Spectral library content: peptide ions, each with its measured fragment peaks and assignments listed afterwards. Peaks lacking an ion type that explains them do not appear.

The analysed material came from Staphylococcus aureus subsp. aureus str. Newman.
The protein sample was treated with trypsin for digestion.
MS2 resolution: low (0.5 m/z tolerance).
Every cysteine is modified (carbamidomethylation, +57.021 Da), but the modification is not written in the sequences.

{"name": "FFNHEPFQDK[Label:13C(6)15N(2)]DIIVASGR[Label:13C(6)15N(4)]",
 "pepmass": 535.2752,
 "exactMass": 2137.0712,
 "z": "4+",
 "peakList": [[250.20, 6, "y5(2+)"], [329.20, 15, "y3"], [400.26, 34, "y4"], [401.22, 4, "y4 iso1"], [481.32, 3, "y5-18"], [499.37, 33, "y5"], [500.43, 10, "y5 iso1"], [580.46, 14, "b14(3+)"], [604.22, 8, "b15(3+)"], [610.64, 3, "y11(2+)"], [675.29, 3, "b5"], [764.05, 85, "b12(2+)"], [820.63, 100, "b13(2+)"], [870.27, 19, "b14(2+)"]]}
Certainty: firm, 99%

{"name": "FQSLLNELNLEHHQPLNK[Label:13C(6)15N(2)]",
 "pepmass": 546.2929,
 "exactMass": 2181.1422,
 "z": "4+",
 "peakList": [[276.18, 9, "b2"], [363.27, 1, "b3"], [441.47, 3, "y7(2+)"], [562.36, 8, "y9(2+)"], [569.83, 10, "y14(3+)"], [607.39, 8, "y5"], [619.30, 39, "y10(2+)"], [636.57, 100, "y16(3+)"], [676.16, 28, "y11(2+)"], [679.27, 9, "y17(3+)"], [740.53, 22, "y12(2+)"], [797.67, 18, "y13(2+)"], [815.51, 4, "b7-17"], [832.57, 7, "b7"], [854.18, 15, "y14(2+)"]]}
Certainty: firm, 99%